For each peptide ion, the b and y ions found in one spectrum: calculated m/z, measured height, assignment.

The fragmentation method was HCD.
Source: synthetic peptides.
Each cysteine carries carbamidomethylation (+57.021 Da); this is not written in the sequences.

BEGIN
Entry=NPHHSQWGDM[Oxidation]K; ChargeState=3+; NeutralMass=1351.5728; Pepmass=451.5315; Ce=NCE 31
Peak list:
147.113 : 1000 = y1 | 175.085 : 274 = b3++ | 212.103 : 96 = b2 | 287.130 : 118 = b5++ | 294.148 : 763 = y2 | 349.162 : 161 = b3 | 351.159 : 90 = b6++ | 390.671 : 66 = y6++
409.175 : 73 = y3 | 466.197 : 605 = y4 | 486.221 : 102 = b4 | 502.716 : 126 = y8++ | 571.246 : 282 = y9++ | 573.253 : 64 = b5 | 619.772 : 125 = y10++ | 652.276 : 743 = y5
701.311 : 152 = b6 | 867.367 : 153 = y7 | 1004.425 : 117 = y8
END

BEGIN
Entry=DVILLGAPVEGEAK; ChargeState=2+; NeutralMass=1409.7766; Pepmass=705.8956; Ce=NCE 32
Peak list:
147.113 : 110 = y1 | 215.103 : 560 = b2 | 218.150 : 66 = y2 | 328.187 : 1000 = b3 | 404.214 : 138 = y4 | 441.271 : 390 = b4 | 533.257 : 143 = y5 | 729.378 : 551 = y7
800.415 : 164 = y8 | 857.436 : 975 = y9 | 970.520 : 467 = y10 | 1083.604 : 172 = y11
END

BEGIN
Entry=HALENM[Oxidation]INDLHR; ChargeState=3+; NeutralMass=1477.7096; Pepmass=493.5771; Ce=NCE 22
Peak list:
156.593 : 20 = y2++ | 175.119 : 159 = y1 | 209.103 : 156 = b2 | 213.135 : 47 = y3++ | 270.648 : 15 = y4++ | 283.140 : 83 = b5++ | 312.178 : 115 = y2 | 322.187 : 22 = b3
327.670 : 162 = y5++ | 356.658 : 895 = b6++ | 384.212 : 98 = y6++ | 413.200 : 43 = b7++ | 425.262 : 125 = y3 | 451.230 : 77 = b4 | 457.729 : 79 = y7++ | 470.221 : 18 = b8++
514.751 : 67 = y8++ | 527.735 : 54 = b9++ | 540.289 : 250 = y4 | 565.273 : 397 = b5 | 635.814 : 249 = y10++ | 652.806 : 101 = b11++ | 654.332 : 1000 = y5 | 671.333 : 170 = y11++
712.308 : 552 = b6 | 767.416 : 229 = y6 | 825.392 : 69 = b7 | 1054.462 : 24 = b9 | 1167.546 : 21 = b10
END